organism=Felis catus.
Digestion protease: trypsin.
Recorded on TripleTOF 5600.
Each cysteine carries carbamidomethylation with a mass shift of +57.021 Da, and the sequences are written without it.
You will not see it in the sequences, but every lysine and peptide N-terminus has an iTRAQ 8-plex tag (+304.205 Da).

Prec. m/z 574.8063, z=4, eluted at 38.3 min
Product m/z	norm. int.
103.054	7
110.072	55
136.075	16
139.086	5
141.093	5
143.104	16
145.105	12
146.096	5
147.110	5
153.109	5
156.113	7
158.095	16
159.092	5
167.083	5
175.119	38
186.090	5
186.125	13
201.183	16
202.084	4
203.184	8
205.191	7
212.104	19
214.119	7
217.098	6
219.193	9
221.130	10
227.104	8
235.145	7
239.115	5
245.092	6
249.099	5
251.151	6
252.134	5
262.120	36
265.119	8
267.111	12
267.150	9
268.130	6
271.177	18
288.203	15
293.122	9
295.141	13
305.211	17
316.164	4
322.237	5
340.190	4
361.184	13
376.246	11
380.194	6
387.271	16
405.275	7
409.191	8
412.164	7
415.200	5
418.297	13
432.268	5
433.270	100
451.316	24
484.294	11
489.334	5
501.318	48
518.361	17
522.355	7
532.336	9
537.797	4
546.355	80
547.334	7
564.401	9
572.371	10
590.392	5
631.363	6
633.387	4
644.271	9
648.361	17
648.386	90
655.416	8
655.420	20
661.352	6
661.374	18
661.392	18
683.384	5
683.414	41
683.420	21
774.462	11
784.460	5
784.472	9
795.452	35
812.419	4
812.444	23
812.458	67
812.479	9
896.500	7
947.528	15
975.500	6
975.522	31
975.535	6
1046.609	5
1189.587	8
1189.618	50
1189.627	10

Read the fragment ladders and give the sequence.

Precursor neutral mass is 2295.196 Da (m/z 574.8063, charge state 4+).

y-ion ladder, read starting at the C-terminus, from H2O plus a proton (19.018):
y1 175.119: +156.101 = R
y2 288.203: +113.084 = L/I
y3 387.271: +99.068 = V
y4 501.318: +114.047 = N
y5 648.386: +147.068 = F
y6 795.452: +147.066 = F
y7 896.500: +101.048 = T
Subtract the last y ion from the whole peptide (MH+): 1399.70 = residues left unassigned

Here is the b series, read from the N-terminus and starting from a proton (1.007):
b1 433.270: +432.263 = Q with the terminal +304.21
b2 546.355: +113.085 = L/I
b3 683.414: +137.059 = H
b4 812.458: +129.044 = E
b5 975.522: +163.064 = Y
b7 1189.618: +214.096 = a gap that may be D + V (this step gives no order)

b 1189.618 plus y 896.500 differs from the neutral mass plus two protons by 211.09 = a gap that may be N + P (this step gives no order)

Result: QLHEY{214.096}{211.09}TFFNVLR, incomplete where a mass is shown. L stands for leucine or isoleucine, which have the same mass.

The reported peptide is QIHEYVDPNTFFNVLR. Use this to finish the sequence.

Gap 214.096 -> VD (214.095)
Gap 211.09 -> PN (211.096)
Its calculated mass is 2295.195 Da, and the precursor gives 2295.196.

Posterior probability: 0.99
Annotated peaks: [(175.119, "y1"), (288.203, "y2"), (387.271, "y3"), (501.318, "y4"), (648.386, "y5"), (795.452, "y6"), (896.500, "y7"), (661.352, "y11²⁺"), (433.270, "b1"), (546.355, "b2"), (683.414, "b3"), (812.458, "b4"), (975.522, "b5"), (537.797, "b6²⁺"), (1189.618, "b7"), (158.095, "y1-NH3"), (271.177, "y2-NH3"), (484.294, "y4-NH3"), (631.363, "y5-NH3"), (405.275, "a1"), (518.361, "a2"), (655.420, "a3"), (784.460, "a4"), (947.528, "a5"), (186.125, "int(NV-CO)"), (212.104, "int(PN)"), (214.119, "int(NV)"), (239.115, "int(HE-CO)"), (249.099, "int(HE-H2O)"), (251.151, "int(IH)"), (262.120, "int(FN)"), (267.111, "int(HE)"), (380.194, "int(IHE)"), (110.072, "imm(H)"), (136.075, "imm(Y)"), (305.211, "intact tag")]